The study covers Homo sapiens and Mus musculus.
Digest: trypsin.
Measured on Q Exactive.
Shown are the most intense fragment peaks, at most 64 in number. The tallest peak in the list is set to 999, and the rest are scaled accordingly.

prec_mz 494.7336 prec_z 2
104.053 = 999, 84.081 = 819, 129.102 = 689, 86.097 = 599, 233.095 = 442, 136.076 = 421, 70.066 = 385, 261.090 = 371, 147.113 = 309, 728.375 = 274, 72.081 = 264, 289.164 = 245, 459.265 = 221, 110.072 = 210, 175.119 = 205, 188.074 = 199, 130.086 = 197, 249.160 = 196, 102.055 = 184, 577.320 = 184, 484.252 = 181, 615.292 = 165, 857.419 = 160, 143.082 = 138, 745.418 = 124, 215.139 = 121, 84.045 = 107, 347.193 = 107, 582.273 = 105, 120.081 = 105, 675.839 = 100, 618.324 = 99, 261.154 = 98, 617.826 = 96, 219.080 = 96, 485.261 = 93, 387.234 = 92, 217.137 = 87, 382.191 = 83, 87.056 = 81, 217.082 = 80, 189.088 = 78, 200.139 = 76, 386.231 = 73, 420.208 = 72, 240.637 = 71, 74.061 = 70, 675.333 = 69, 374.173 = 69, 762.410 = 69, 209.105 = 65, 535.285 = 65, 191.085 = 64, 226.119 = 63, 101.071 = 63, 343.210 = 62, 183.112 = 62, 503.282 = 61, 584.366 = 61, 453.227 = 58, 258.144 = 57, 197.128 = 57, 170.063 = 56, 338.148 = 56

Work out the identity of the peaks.
immonium M = 104.053, immonium K-NH3 = 84.081, y1-H2O = 129.102, immonium L/I = 86.097, a2 = 233.095, b2 = 261.090, y1 = 147.113, y6 = 728.375, immonium H = 110.072, y1-NH3 = 130.086, immonium E = 102.055, y4 = 484.252, y5 = 615.292, y7 = 857.419, immonium E-H2O = 84.045, y3 = 347.193, int(LMH) = 382.191, y7-H2O 2+ = 420.208, b3 = 374.173, int(LMHA) = 453.227, y2-H2O = 258.144, int(HAE) = 338.148

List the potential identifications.
MELMHAEK, probability 0.99

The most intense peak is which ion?
m/z: 104.053 | Ion: immonium M | Description: the immonium ion of methionine

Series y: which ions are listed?
y1, y3, y4, y5, y6 and y7.